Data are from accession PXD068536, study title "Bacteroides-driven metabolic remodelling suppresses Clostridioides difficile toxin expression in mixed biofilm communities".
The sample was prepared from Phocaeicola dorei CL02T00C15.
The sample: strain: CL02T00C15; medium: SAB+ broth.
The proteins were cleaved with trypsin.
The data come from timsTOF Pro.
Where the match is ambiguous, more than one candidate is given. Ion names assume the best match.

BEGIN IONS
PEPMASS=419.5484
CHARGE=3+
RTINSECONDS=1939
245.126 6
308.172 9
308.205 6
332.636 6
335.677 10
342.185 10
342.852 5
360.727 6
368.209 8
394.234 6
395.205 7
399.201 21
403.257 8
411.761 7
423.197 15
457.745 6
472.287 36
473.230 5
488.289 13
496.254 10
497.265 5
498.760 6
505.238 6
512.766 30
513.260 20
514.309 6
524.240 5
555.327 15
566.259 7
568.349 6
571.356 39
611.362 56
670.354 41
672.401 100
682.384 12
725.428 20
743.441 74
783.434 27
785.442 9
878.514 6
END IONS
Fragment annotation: {"y5": 555.327, "y6": 670.354, "y6++": 335.677, "y7": 783.434, "y8++": 457.745, "b9++": 505.238, "y9-H2O++": 512.766, "y9-NH3++": 513.260, "int. GHI": 308.172, "int. LDGH": 423.197}
Peptide: DVQMLDGHITK
Estimated confidence: firm, 99%
PTMs: none; Elemental formula: C53H89N15O18S; Monoisotopic mass: 1255.6231 Da; Precursor error: +0.2 ppm; Explained intensity: 26%; Bond coverage: 5 of 10; Residues whose order the peaks leave open: D1-Q3, G7-I9, T10-K11